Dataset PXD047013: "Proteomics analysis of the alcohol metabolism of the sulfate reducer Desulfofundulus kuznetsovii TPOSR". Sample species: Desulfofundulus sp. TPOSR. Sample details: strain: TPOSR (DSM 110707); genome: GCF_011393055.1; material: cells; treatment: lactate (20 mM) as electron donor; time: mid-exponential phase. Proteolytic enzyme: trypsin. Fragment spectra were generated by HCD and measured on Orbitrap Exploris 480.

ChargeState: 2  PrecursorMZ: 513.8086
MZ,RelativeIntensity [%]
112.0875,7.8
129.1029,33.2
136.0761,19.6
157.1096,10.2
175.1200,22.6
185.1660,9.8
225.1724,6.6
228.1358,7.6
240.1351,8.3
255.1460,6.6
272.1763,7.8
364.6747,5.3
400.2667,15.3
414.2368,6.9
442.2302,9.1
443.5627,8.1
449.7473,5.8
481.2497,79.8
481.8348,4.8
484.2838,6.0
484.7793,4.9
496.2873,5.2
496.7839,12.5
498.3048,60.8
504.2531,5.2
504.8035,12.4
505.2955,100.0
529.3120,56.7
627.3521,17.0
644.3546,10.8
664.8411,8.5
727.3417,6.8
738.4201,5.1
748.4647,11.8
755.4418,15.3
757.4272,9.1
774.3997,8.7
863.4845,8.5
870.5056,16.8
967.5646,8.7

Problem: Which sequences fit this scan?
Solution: RLIDEKPR
P(correct): 99%

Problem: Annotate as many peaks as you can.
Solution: 112.09 imm R-17, 157.11 y1-18, 175.12 y1, 255.15 y2-17, 272.18 y2, 400.27 y3, 498.30 b4, 504.80 prec-18(2+), 505.30 prec-17(2+), 529.31 y4, 627.35 b5, 738.42 b6-17, 755.44 b6, 757.43 y6, 870.51 y7

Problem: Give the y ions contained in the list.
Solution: y1, y2, y3, y4, y6 and y7.

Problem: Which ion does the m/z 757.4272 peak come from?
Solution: The peak at m/z 757.4272 is assigned to y6, which represents the last 6 residues (IDEKPR), charge 1+.